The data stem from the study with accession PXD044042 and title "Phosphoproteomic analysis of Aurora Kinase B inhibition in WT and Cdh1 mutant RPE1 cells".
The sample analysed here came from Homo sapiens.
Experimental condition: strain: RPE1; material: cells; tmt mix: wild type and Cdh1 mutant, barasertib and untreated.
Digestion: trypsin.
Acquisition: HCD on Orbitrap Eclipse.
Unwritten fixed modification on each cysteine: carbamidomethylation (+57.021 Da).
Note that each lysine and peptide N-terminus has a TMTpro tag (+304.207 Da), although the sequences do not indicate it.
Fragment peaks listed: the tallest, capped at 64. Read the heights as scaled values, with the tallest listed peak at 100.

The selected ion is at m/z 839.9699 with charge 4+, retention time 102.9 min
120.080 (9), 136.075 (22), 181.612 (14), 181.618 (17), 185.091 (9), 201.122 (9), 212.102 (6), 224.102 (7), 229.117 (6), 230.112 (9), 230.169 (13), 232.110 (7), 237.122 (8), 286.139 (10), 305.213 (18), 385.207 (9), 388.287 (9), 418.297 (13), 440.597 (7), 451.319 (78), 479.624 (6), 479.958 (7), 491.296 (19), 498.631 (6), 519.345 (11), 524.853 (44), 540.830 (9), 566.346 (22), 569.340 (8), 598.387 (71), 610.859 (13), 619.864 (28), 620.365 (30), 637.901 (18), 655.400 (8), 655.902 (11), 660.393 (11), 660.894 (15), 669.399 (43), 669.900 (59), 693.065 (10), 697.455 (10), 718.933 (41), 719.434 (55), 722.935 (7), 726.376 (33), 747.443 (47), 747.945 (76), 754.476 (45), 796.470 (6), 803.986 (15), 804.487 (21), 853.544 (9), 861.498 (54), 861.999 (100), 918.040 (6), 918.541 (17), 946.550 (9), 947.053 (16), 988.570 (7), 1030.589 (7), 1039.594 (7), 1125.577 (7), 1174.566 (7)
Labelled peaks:
- 862.00: b11(2+) iso1
- 451.32: y1
- 747.95: b9(2+) iso1
- 598.39: y2
- 669.90: b7(2+) iso1
- 719.43: b8(2+) iso1
- 861.50: b11(2+)
- 747.44: b9(2+)
- 754.48: y4
- 669.40: b7(2+)
- 718.93: b8(2+)
- 620.37: b6(2+) iso1
- 619.86: b6(2+)
- 136.08: Y immonium
- 804.49: b10(2+) iso1
- 491.30: b3(2+)
- 305.21: whole tag
- 947.05: b13(2+) iso1
- 803.99: b10(2+)
- 660.89: b7-H2O(2+) iso1
- 610.86: b6-H2O(2+)
- 660.39: b7-H2O(2+)
- 697.46: y3
- 286.14: int(GID)
- 540.83: b4(2+)
- 120.08: F immonium
- 385.21: int(VGID)
- 201.12: int(TV)
- 946.55: b13(2+)
- 853.54: y5
- 569.34: b5(2+)
- 988.57: b14-NH3(2+)
- 229.12: int(ID)
- 918.04: b12(2+)
Assignment: KEDVGTVVGIDLGTTYSCVGVFK 99%
PTMs: only the fixed ones; Theoretical neutral mass: 3355.8519 Da; Explained intensity: 73%; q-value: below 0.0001; From protein: Endoplasmic reticulum chaperone BiP (HSPA5, P11021); Organism: Homo sapiens; Observed mass: 3355.850 Da; Residues whose order the peaks leave open: K1-D3, T14-C18